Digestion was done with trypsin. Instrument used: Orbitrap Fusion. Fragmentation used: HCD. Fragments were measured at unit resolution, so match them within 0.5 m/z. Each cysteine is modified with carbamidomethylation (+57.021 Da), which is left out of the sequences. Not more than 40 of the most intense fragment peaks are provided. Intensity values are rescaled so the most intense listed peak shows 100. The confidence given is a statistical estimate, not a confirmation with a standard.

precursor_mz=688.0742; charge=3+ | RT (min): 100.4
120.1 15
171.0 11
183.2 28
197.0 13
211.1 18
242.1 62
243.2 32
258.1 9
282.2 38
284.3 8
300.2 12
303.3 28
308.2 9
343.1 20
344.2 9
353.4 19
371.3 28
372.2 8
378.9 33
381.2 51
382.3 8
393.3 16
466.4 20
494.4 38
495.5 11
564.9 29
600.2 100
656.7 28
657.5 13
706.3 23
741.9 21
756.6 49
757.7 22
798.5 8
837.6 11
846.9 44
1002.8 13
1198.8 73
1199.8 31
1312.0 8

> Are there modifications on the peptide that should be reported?
The answer is no.

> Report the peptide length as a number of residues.
The peptide has 19 residues.

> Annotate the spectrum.
303.3 = y2, 756.6 = y6, 378.9 = y6²⁺, 1002.8 = y8, 1198.8 = y10, 600.2 = y10²⁺, 1312.0 = y11, 656.7 = y11²⁺, 706.3 = y12²⁺, 741.9 = y13²⁺, 846.9 = y15²⁺, 564.9 = y15³⁺, 242.1 = b3, 371.3 = b4, 353.4 = b4-H2O, 837.6 = y7-H2O or y15-H2O²⁺, 120.1 = immonium F, 372.2 = b4+i, 757.7 = y6+i, 1199.8 = y10+i

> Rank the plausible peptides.
AGLEPLAVLPVFVPLQDKR [firm]